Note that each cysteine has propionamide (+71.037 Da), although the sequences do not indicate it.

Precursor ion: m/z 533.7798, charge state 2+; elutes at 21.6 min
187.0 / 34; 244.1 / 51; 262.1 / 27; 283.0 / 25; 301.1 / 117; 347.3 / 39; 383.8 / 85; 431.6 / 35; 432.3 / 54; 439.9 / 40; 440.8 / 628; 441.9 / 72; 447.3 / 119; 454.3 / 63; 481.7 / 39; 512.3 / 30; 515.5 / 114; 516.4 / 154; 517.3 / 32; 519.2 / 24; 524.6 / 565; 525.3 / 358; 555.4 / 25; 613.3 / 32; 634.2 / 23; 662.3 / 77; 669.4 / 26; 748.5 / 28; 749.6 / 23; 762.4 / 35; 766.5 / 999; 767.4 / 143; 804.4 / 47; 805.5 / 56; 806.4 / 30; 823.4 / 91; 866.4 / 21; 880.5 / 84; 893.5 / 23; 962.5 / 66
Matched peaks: 187.0 (b(2)) | 244.1 (y(2)) | 283.0 (b(3)-H2O) | 301.1 (b(3)) | 383.8 (y(7)^2) | 440.8 (y(8)^2) | 454.3 (y(4)) | 512.3 (b(5)) | 524.6 (parent-H2O^2) | 555.4 (y(5)) | 613.3 (b(6)) | 669.4 (y(6)) | 748.5 (y(7)-H2O) | 766.5 (y(7)) | 767.4 (y(7) M+1) | 805.5 (b(8)-H2O) | 823.4 (b(8)) | 880.5 (y(8))
Peptide: DANPNTPLPK (0.99)
PTMs: none
Formula: C46H75N13O16
Precursor error: -0.4 ppm
Share of listed intensity explained: 68%
Precursor neutral mass: 1065.545 Da

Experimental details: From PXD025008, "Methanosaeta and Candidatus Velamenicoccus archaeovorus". Digest: trypsin. Measured on LTQ Orbitrap Velos (CID). Fragment tolerance: 0.5 m/z.